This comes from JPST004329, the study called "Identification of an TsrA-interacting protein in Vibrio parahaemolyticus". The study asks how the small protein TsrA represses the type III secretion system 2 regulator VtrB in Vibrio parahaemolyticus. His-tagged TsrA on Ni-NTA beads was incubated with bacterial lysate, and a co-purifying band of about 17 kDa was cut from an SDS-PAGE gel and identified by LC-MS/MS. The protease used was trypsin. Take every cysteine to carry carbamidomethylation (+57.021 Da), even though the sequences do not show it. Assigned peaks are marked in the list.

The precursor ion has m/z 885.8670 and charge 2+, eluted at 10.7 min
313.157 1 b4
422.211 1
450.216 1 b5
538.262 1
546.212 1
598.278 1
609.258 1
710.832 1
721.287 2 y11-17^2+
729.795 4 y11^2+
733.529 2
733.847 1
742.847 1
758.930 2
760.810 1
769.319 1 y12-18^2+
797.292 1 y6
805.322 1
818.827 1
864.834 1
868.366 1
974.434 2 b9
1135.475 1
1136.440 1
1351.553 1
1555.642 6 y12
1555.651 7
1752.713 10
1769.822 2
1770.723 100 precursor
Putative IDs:
1. GGTPHFDYVCSECNK [0.90]
Molecular formula: C74H107N21O26S2
Precursor error: +3.2 ppm
Matched intensity: 74%
Observed mass: 1769.719 Da
Order not fixed by the main ion series: G1-T3, F6-V9, C10-K15